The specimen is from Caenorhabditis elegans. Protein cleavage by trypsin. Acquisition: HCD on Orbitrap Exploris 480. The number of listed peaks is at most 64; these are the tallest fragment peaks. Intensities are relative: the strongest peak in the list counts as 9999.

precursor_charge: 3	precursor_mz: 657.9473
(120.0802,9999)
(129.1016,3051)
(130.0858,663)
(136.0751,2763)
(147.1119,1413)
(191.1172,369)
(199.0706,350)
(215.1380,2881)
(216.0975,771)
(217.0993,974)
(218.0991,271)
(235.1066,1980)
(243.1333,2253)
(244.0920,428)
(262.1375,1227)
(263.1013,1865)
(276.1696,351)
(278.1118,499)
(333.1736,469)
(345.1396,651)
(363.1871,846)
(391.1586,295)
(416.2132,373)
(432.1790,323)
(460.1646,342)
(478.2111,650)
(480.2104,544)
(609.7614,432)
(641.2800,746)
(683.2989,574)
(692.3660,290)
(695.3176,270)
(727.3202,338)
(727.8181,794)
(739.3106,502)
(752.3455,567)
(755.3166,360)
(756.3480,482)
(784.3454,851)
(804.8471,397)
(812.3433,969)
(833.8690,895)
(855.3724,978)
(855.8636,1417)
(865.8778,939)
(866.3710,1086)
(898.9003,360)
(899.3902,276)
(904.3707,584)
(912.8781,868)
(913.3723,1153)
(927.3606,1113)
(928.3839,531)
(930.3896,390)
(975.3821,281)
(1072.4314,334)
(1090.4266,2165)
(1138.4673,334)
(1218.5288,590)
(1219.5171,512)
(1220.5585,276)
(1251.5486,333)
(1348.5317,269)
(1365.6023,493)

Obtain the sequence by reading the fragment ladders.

The precursor is at m/z 657.9473, its charge is 3+, and its neutral mass is 1970.820 Da.

y ladder, starting at 19.018 for water plus a proton, read from the C-terminus:
y1 147.1119: +128.0941 = K
y2 262.1375: +115.0256 = D
y3 363.1871: +101.0496 = T
y4 478.2111: +115.0240 = D
y5 641.2800: +163.0689 = Y
y6 755.3166: +114.0366 = N
y7 812.3433: +57.0267 = G
y8 927.3606: +115.0173 = D
y9 1090.4266: +163.0660 = Y
y10 1218.5288: +128.1022 = K
y11 1365.6023: +147.0735 = F
Going from the last y ion to the whole peptide (MH+): 606.23 = an unresolved gap

Reading, N- to C-terminus: [606.23]FKYDGNYDTDK (unresolved stretches are given as masses).

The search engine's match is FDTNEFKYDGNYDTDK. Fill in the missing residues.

FDTNE weighs 606.229, for the gap of 606.23.
Its calculated mass is 1970.817 Da, and the precursor gives 1970.820.

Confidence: 0.99
Fragment annotation:
ion	m/z
F immonium	120.0802
y1-H2O	129.1016
Y immonium	136.0751
y9	1090.4266
a2	235.1066
b2	263.1013
b14^2	855.8636
y1	147.1119
y2	262.1375
b15^2	913.3723
y8	927.3606
y14^2	855.3724
y7	812.3433
y15^2	912.8781
y3	363.1871
internal TN	216.0975
y5	641.2800
y1-NH3	130.0858
internal TNE	345.1396
y4	478.2111
y10	1218.5288
b15-H2O^2	904.3707
y11^2	683.2989
b12-NH3^2	739.3106
internal NY	278.1118
y11	1365.6023
y10^2	609.7614
internal NE	244.0920
y13^2	804.8471
y6	755.3166
internal FK	276.1696
internal DTNE	460.1646
y9-H2O	1072.4314
internal NEF	391.1586